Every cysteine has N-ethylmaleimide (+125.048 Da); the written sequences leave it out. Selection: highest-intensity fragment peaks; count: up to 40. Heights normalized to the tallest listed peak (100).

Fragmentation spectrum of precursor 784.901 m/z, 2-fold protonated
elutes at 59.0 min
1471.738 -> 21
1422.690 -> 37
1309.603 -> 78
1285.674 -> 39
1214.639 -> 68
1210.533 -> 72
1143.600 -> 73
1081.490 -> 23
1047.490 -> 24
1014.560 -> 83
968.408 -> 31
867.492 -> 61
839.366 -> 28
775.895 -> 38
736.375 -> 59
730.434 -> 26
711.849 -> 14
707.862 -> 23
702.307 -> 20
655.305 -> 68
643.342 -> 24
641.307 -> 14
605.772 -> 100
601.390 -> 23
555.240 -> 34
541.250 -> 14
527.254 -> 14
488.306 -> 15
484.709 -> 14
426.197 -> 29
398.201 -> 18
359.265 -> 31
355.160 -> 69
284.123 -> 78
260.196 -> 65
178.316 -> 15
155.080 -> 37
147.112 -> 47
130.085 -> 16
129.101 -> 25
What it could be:
- PGEAAEFHELEVLK 99%
Chemical formula: C71H109N17O23 | Theoretical neutral mass: 1567.7882 Da | Explained intensity: 96% | Backbone bonds with an ion: 13 of 13 | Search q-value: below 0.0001 | Taxon: Rhodotorula toruloides
Labelled peaks: 605.772 is b11(2+); 1014.560 is y8; 1309.603 is b12; 284.123 is b3; 1143.600 is y9; 1210.533 is b11; 355.160 is b4; 655.305 is b12(2+); 1214.639 is y10; 260.196 is y2; 867.492 is y7; 736.375 is y13(2+); 147.112 is y1; 1285.674 is y11; 775.895 is prec-H2O(2+); 155.080 is b2; 1422.690 is b13; 555.240 is b6; 968.408 is b9; 359.265 is y3; 426.197 is b5; 839.366 is b8; 730.434 is y6; 129.101 is y1-H2O; 643.342 is y11(2+); 601.390 is y5; 707.862 is y12(2+); 1081.490 is b10; 1471.738 is y13; 702.307 is b7; 398.201 is a5; 130.085 is y1-NH3; 488.306 is y4; 484.709 is b9(2+); 541.250 is b10(2+); 711.849 is b13(2+)

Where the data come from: The study covers Yarrowia lipolytica and Rhodotorula toruloides. The sample: strain: IFO0880; material: cells; method: label-free data-dependent acquisition, Orbitrap Fusion Lumos. Proteolysis: trypsin. Method used for fragmentation: HCD.